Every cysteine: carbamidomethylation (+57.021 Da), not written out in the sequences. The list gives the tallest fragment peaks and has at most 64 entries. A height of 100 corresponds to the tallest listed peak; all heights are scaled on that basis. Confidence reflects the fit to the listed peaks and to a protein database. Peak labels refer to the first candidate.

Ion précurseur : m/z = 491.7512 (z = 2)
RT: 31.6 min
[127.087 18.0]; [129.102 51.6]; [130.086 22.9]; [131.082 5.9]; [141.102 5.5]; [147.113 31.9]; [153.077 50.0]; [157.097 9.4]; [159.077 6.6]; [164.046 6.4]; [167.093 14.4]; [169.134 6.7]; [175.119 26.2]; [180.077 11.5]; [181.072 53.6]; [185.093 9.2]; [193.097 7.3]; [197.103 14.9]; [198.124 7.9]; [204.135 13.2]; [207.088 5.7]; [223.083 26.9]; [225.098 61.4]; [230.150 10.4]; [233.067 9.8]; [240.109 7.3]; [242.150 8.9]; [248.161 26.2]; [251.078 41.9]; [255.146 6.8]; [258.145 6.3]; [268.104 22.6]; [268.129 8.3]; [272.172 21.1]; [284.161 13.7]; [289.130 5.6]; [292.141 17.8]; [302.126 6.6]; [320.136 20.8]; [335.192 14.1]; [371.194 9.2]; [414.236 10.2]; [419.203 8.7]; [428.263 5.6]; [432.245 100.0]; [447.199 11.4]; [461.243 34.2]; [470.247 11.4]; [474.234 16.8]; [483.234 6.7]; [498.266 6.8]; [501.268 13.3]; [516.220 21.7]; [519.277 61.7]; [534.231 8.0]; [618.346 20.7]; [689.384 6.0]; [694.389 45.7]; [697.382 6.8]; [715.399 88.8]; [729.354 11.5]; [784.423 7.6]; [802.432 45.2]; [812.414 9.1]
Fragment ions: 147.113 [y1 +K] | 248.161 [y2 +T] | 335.192 [y3 +S] | 432.245 [y4 +P] | 519.277 [y5 +S] | 618.346 [y6 +V] | 715.399 [y7 +P] | 802.432 [y8 +S] | 181.072 [b1 +[Carbamyl]-H] | 268.104 [b2 +S] | 129.102 [y1-H2O] | 130.086 [y1-NH3] | 230.150 [y2-H2O] | 414.236 [y4-H2O] | 501.268 [y5-H2O] | 697.382 [y7-H2O] | 784.423 [y8-H2O] | 153.077 [a1] | 240.109 [a2] | 483.234 [prec-NH3²⁺] | 157.097 [internal SP-CO] | 185.093 [internal SP] | 284.161 [internal SPV] | 371.194 [internal SPVS]
Matches:
- [Carbamyl]-HSPVSPSTK (0.99)
Modifications: carbamylation on the N-terminus | Formula: C41H67N13O15 | Theoretical neutral mass: 981.4880 Da | Error: -0.1 ppm | Matched intensity: 54% | Protein match: Ankyrin-2 (ANK2, Q01484) | Position in protein: 1878-1886 | Species: Homo sapiens | Observed mass: 981.488 Da | Residues whose order the peaks leave open: none

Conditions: Organism(s): Homo sapiens. The sample: clinical group: histologically normal; time: fetal; material: brain; extract: basic reversed-phase peptide fractionation; method: basic reversed-phase fractionation, LTQ Orbitrap Elite; fraction: 06. The digesting enzyme was trypsin. These are HCD spectra.